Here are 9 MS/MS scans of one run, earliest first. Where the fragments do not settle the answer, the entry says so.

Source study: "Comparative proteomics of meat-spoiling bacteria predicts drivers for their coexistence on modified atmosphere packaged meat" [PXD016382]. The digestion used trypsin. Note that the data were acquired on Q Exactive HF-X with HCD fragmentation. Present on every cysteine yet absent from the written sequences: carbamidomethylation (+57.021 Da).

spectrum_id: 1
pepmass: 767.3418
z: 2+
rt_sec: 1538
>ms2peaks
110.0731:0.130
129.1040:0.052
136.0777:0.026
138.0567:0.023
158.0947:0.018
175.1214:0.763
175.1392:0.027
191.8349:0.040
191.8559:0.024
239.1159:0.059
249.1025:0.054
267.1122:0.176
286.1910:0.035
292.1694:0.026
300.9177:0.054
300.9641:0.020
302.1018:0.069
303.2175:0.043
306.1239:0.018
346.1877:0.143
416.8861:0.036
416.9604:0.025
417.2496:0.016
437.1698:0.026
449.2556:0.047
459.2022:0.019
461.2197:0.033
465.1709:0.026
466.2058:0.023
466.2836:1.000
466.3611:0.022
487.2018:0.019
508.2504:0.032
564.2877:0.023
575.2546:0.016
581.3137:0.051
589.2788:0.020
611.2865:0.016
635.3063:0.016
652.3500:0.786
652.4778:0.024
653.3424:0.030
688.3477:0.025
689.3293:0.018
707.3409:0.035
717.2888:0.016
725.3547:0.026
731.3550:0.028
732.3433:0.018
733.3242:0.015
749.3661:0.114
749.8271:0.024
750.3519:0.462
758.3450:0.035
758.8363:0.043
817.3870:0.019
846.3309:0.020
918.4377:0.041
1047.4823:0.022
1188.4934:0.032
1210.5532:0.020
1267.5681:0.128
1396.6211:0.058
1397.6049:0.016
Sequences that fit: {"HEGYETEVQN[Deamidated]NGR": "very high, 99%"}
Elemental formula: C62H92N20O26; Intensity explained: 36%; Observed mass: 1532.669 Da
Fragment assignments:
110.0731 → imm(H)
136.0777 → imm(Y)
158.0947 → y1-17
175.1214 → y1
239.1159 → a2
249.1025 → b2-18
267.1122 → b2
306.1239 → b3-18
346.1877 → y3
459.2022 → a4
461.2197 → y4
487.2018 → b4
589.2788 → y5
688.3477 → y6
717.2888 → b6
758.3450 → prec-18^2
758.8363 → prec-17^2
817.3870 → y7
846.3309 → b7
918.4377 → y8
1047.4823 → y9
1188.4934 → b10
1210.5532 → y10
1267.5681 → y11
1396.6211 → y12

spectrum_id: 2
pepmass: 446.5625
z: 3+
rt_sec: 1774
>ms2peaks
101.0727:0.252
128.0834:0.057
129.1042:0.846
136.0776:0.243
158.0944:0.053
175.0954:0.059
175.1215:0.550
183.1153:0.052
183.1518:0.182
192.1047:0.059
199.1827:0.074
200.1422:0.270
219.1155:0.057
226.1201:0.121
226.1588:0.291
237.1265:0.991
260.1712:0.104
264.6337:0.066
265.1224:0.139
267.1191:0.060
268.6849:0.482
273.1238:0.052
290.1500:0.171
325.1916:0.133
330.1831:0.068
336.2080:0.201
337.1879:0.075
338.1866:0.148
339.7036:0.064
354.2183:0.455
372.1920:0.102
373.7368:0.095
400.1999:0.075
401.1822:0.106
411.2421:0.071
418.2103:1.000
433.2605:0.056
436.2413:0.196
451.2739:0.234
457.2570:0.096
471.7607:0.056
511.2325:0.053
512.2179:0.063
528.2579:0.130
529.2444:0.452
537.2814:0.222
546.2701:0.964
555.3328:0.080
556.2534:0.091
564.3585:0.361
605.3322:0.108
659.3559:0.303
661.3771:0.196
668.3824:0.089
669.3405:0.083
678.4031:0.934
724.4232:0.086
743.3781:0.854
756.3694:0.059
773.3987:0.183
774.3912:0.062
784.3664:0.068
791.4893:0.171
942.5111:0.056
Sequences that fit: {"TYMAKPNEVER": "very high, 99%"}
Elemental formula: C57H92N16O19S; Intensity explained: 26%; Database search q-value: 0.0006; Observed mass: 1336.666 Da
Fragment assignments:
136.0776 → imm(Y)
158.0944 → y1-17
175.1215 → y1
237.1265 → a2
265.1224 → b2
372.1920 → y6^2
411.2421 → internal AKPN
436.2413 → y7^2
471.7607 → y8^2
537.2814 → y9^2
669.3405 → prec^2
743.3781 → y6
942.5111 → y8

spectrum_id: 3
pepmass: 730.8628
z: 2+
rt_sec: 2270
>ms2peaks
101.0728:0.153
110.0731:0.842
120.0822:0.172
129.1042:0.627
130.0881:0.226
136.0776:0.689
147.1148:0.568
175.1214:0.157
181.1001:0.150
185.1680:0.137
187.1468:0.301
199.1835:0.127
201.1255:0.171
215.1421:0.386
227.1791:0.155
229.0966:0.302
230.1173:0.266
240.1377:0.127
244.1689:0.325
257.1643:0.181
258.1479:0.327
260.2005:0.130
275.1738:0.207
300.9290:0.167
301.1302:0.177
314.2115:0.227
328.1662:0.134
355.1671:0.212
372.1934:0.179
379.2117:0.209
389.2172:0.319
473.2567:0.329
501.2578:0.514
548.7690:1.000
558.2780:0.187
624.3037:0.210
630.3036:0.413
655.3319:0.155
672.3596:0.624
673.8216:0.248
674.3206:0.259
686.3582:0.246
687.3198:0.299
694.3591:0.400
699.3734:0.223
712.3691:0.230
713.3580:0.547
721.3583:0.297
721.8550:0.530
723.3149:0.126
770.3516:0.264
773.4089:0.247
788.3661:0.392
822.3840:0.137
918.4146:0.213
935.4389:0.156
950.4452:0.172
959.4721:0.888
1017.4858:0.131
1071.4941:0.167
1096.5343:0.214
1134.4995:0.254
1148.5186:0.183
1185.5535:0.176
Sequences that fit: {"LSYHGETPWNQK as its M+1 isotope": "very high, 99%"}
Elemental formula: C66H94N18O20; Intensity explained: 62%; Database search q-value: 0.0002; Observed mass: 1459.711 Da (M+1 peak)
Fragment assignments:
101.0728 → imm(Q)
110.0731 → imm(H)
129.1042 → y1-18
130.0881 → y1-17
136.0776 → imm(Y)
147.1148 → y1
201.1255 → b2
257.1643 → y2-18
258.1479 → y2-17
275.1738 → y2
372.1934 → y3-17
389.2172 → y3
473.2567 → a4
501.2578 → b4
548.7690 → y9^2
558.2780 → b5
630.3036 → y10^2
655.3319 → y5-17
672.3596 → y5
673.8216 → y11^2
674.3206 → y11^2+i
687.3198 → b6
721.3583 → prec-18^2
721.8550 → prec-17^2
770.3516 → b7-18
773.4089 → y6
788.3661 → b7
959.4721 → y8
1071.4941 → b9
1096.5343 → y9
1185.5535 → b10

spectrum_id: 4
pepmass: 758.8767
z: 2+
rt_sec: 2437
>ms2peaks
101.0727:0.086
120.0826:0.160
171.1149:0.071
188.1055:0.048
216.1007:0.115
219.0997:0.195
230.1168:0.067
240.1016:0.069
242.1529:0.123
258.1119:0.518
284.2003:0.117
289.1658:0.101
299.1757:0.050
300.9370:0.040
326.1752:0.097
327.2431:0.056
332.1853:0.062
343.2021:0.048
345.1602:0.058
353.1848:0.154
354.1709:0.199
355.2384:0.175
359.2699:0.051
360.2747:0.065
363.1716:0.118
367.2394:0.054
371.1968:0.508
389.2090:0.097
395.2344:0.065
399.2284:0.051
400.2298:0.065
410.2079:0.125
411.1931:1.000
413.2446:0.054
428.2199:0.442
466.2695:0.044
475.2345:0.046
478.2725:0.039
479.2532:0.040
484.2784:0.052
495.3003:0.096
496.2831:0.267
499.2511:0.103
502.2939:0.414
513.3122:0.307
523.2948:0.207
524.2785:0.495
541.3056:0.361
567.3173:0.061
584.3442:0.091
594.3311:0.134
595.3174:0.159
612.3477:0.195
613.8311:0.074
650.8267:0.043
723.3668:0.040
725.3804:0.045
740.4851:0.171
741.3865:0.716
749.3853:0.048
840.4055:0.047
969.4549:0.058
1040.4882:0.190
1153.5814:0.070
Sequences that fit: {"NTFIAEDLHADGGR as its M+1 isotope": "high, 90%"}
Elemental formula: C64H98N20O23; Intensity explained: 11%; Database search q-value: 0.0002; Observed mass: 1515.739 Da (M+1 peak)
Fragment assignments:
120.0826 → imm(F)
188.1055 → a2
216.1007 → b2
289.1658 → y3
345.1602 → b3-18
363.1716 → b3
475.2345 → y5
650.8267 → y12^2
725.3804 → y7
840.4055 → y8
969.4549 → y9
1040.4882 → y10
1153.5814 → y11

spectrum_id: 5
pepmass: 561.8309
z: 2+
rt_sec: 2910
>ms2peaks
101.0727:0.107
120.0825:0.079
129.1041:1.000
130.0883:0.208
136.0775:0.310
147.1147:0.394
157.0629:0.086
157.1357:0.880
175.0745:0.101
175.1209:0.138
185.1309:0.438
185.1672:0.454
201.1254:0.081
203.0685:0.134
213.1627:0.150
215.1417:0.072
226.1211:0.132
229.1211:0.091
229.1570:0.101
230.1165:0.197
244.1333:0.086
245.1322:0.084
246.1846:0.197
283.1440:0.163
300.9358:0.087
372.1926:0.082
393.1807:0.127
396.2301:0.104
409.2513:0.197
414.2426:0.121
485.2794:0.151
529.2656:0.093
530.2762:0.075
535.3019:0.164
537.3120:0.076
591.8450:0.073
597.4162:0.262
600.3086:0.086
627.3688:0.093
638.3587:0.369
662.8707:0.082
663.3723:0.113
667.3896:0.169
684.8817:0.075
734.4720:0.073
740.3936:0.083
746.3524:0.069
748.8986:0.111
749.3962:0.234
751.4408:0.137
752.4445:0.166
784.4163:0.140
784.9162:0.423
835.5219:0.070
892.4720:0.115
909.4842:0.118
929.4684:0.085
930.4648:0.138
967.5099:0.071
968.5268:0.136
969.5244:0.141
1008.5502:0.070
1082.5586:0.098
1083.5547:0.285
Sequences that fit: {"IVQNPFLYK as its M+1 isotope": "moderate, 75%"}
Observed mass: 1121.647 Da (M+1 peak)
Fragment assignments:
101.0727 → imm(Q)
120.0825 → imm(F)
129.1041 → y1-18
130.0883 → y1-17
136.0775 → imm(Y)
147.1147 → y1
185.1672 → a2
213.1627 → b2
667.3896 → y5
892.4720 → y7-17

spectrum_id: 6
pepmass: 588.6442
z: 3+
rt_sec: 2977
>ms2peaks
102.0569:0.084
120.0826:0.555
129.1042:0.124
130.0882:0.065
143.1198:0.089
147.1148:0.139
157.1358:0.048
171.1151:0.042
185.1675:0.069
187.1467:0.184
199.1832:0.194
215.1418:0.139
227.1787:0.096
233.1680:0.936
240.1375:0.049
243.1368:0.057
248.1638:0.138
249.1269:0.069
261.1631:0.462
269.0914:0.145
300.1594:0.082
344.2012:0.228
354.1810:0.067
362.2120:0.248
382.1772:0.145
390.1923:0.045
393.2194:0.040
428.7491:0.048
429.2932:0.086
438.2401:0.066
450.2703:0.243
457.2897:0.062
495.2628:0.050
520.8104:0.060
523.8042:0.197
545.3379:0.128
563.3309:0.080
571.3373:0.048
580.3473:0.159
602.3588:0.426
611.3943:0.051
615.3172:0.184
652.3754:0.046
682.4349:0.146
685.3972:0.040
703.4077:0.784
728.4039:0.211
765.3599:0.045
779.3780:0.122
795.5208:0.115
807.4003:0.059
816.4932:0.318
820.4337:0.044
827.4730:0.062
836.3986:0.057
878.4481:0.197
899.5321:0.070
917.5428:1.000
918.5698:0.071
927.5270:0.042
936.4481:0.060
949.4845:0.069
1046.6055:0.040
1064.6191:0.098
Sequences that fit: {"TRLDEIVEDEGLM[Oxidation]VK as its M+1 isotope": "high, 90%"}
Elemental formula: C74H127N19O28S; Intensity explained: 11%; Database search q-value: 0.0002; Observed mass: 1762.911 Da (M+1 peak)
Fragment assignments:
102.0569 → imm(E)
129.1042 → y1-18
130.0882 → y1-17
147.1148 → y1
393.2194 → y3
563.3309 → y5
615.3172 → b5
728.4039 → b6
807.4003 → y7
827.4730 → b7
936.4481 → y8

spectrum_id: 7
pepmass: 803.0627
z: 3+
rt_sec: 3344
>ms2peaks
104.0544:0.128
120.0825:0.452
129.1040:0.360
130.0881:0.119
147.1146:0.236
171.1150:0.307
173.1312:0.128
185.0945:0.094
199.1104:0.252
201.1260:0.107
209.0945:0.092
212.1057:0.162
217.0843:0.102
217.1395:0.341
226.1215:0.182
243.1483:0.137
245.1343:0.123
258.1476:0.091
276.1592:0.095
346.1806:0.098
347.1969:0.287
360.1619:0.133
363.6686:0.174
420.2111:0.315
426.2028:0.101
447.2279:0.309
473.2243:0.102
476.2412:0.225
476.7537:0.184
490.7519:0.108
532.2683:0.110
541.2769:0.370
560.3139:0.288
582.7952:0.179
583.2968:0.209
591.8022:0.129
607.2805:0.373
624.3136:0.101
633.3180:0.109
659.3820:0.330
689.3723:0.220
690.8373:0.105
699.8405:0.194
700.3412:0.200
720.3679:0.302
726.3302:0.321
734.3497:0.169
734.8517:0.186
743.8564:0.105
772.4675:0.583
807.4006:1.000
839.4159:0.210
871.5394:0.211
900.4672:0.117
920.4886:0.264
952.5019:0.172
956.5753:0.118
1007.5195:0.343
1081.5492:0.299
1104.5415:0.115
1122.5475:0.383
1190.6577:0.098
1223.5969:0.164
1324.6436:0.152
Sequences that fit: {"TPFENHLLETTDSLSLMEAEK as its M+2 isotope": "high, 90%"}
Elemental formula: C104H165N25O38S; Intensity explained: 74%; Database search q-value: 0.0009; Observed mass: 2406.166 Da (M+2 peak)
Fragment assignments:
104.0544 → imm(M)
120.0825 → imm(F)
129.1040 → y1-18
130.0881 → y1-17
147.1146 → y1
171.1150 → a2
173.1312 → internal SL-28
199.1104 → b2
201.1260 → internal SL
217.0843 → internal TD
217.1395 → internal LM-28
245.1343 → internal LM
258.1476 → y2-18
276.1592 → y2
346.1806 → b3
347.1969 → y3
363.6686 → b6^2
420.2111 → b7^2
476.2412 → y4
476.7537 → b8^2
532.2683 → b9-18^2
541.2769 → b9^2
582.7952 → b10-18^2
583.2968 → b10-18^2+i
591.8022 → b10^2
607.2805 → y5
633.3180 → b11-18^2
690.8373 → b12-18^2
699.8405 → b12^2
700.3412 → b12^2+i
720.3679 → y6
726.3302 → b6
734.3497 → b13-18^2
734.8517 → b13-18^2+i
807.4006 → y7
839.4159 → b7
920.4886 → y8
952.5019 → b8
1007.5195 → y9
1081.5492 → b9
1104.5415 → y10-18
1122.5475 → y10
1223.5969 → y11
1324.6436 → y12

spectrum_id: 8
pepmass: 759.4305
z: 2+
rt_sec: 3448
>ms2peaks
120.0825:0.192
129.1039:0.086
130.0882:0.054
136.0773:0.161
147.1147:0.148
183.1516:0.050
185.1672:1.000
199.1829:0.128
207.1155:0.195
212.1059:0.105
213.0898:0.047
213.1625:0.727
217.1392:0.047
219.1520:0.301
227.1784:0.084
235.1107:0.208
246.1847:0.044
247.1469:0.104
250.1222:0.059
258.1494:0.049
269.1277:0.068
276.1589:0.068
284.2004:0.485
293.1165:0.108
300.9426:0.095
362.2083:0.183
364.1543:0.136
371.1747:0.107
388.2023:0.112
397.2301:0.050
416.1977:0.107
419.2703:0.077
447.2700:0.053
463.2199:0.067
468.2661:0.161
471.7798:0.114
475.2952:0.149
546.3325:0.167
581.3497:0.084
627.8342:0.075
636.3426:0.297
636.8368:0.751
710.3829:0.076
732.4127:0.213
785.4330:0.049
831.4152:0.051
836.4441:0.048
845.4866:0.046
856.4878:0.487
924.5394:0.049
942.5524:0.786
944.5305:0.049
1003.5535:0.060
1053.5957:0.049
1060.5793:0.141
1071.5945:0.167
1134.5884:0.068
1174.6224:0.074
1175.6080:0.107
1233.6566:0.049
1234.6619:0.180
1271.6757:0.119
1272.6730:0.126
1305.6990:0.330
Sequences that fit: {"VIAYEPIWAIGTGK": "low, 50%", "VLAYEPIWAIGTGK": "low, 50%"}
Observed mass: 1516.846 Da
Fragment assignments, taking the likeliest candidate:
129.1039 → y1-18
130.0882 → y1-17
136.0773 → imm(Y)
147.1147 → y1
185.1672 → a2
207.1155 → internal AY-28
213.1625 → b2
235.1107 → internal AY
284.2004 → b3
293.1165 → internal YE
362.2083 → y4
364.1543 → internal AYE
397.2301 → internal PIW
419.2703 → a4
447.2700 → b4
468.2661 → internal PIWA
471.7798 → y9^2
475.2952 → y5
546.3325 → y6
581.3497 → internal PIWAI
732.4127 → y7
924.5394 → y9-18
942.5524 → y9
1071.5945 → y10
1234.6619 → y11
1305.6990 → y12

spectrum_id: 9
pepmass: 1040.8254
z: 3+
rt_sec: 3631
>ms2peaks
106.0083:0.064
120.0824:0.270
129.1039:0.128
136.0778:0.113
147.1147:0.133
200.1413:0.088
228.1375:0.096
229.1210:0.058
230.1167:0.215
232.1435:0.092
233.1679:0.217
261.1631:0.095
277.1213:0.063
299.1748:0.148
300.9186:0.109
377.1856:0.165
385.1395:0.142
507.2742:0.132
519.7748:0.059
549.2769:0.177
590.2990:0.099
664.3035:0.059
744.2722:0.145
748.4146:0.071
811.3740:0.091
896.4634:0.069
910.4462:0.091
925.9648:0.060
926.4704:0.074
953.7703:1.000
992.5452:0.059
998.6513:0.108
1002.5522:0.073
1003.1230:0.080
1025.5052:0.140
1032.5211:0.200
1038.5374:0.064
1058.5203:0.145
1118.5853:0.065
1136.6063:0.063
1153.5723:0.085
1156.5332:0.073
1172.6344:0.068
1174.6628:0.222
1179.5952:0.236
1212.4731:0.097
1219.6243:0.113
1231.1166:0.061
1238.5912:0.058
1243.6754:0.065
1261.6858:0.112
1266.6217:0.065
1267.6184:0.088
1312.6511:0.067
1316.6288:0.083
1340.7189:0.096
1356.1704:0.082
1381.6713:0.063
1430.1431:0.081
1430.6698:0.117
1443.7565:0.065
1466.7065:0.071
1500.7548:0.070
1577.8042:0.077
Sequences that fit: {"IFPN[Deamidated]GDETEPNEAGLAFYDKVFDECLK as its M+1 isotope": "high, 85%"}
Elemental formula: C140H203N31O48S; Intensity explained: 40%; Observed mass: 3119.454 Da (M+1 peak)
Fragment assignments:
120.0824 → imm(F)
129.1039 → y1-18
136.0778 → imm(Y)
147.1147 → y1
233.1679 → a2
261.1631 → b2
385.1395 → internal PN[Deamidated]GD
519.7748 → y8^2
549.2769 → y4
664.3035 → y5
811.3740 → y6
910.4462 → y7
953.7703 → y25^3
1038.5374 → y8
1058.5203 → y18^2
1153.5723 → y9
1316.6288 → y10
1430.1431 → y25^2